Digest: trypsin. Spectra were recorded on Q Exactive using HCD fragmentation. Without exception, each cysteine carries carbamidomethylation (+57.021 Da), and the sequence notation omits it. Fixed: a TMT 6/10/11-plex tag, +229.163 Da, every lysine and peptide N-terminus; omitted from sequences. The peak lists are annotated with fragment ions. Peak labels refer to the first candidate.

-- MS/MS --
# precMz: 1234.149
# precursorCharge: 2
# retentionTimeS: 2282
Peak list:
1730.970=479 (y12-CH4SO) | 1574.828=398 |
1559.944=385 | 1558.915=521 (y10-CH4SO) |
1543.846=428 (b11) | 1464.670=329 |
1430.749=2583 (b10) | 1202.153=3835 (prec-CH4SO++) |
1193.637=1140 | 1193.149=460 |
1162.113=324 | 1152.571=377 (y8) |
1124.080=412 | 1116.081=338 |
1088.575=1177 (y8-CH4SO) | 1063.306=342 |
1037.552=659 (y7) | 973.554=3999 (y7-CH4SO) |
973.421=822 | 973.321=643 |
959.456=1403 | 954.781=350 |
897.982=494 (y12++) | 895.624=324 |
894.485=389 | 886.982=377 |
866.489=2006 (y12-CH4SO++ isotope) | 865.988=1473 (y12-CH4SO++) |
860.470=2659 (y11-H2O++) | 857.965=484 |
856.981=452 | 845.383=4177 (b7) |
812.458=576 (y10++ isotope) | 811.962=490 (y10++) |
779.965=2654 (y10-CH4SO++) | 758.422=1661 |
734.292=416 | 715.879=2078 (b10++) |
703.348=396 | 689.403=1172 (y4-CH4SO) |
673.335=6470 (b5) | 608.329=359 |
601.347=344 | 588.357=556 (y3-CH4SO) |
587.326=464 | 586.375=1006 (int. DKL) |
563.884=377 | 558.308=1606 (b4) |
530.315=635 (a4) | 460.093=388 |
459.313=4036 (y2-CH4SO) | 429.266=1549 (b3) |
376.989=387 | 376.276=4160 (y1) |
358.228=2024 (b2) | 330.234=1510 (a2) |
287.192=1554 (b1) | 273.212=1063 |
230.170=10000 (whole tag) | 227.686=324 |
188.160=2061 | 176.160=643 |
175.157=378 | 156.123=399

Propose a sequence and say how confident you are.
GAAEDGDKLDIGNTEM[Oxidation]K (secure)

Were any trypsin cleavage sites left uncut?
It contains 1, located after K8.

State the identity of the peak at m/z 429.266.
The identity of the m/z 429.266 peak is b3: the first 3 residues (GAA), charge 1+.

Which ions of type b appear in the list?
b1, b2, b3, b4, b5, b7, b10 and b11.